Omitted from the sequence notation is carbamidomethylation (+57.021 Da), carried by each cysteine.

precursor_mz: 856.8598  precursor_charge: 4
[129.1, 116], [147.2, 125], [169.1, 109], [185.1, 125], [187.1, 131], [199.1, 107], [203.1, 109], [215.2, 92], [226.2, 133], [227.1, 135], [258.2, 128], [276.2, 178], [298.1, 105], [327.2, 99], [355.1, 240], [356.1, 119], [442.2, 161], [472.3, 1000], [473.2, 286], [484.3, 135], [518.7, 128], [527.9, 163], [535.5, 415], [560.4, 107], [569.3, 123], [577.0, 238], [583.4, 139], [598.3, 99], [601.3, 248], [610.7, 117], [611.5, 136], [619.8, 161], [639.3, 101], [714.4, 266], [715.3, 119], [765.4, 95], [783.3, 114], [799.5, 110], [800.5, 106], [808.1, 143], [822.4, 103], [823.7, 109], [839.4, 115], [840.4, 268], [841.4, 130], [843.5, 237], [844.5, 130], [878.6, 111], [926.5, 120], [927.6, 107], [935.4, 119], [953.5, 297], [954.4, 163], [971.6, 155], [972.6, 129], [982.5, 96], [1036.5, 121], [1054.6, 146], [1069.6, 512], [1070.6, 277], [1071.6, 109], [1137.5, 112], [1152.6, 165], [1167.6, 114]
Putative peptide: GPAESPDEGITTTEGEGECEQT[Phospho]PEELEPVEK
Confidence: 0.95
Elemental formula: C137H215N34O64PS
Calculated monoisotopic mass: 3423.4073 Da
Matched intensity: 61%
Species: Homo sapiens
Stretches of unproven order: G1-A3, P6-E8, T12-T22, P23-E24, P28-V29
Fragment ions: {"129.1": "y1-H2O", "147.2": "y1", "226.2": "b3", "276.2": "y2", "327.2": "a4", "355.1": "b4", "442.2": "b5", "472.3": "y4", "473.2": "y4 isotope", "535.5": "y9(2+)", "577.0": "y10-H3PO4(2+)", "601.3": "y5", "714.4": "y6", "715.3": "y6 isotope", "783.3": "b8", "840.4": "b9", "841.4": "b9 isotope", "843.5": "y7", "844.5": "y7 isotope", "878.6": "y15-H3PO4(2+)", "935.4": "b10-H2O", "953.5": "b10", "954.4": "b10 isotope", "971.6": "y17-H3PO4(2+)", "1054.6": "b11", "1069.6": "y9", "1070.6": "y9 isotope", "1137.5": "b12-H2O", "1152.6": "y10-H3PO4"}

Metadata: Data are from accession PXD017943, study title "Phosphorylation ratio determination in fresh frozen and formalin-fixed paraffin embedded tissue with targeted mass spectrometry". The sample was prepared from Homo sapiens. Recorded for this sample: material: fresh frozen brain tissue; clinical group: normal brain. MS instrument: Orbitrap Fusion Lumos. Low-resolution MS/MS; allow 0.5 m/z on fragment masses.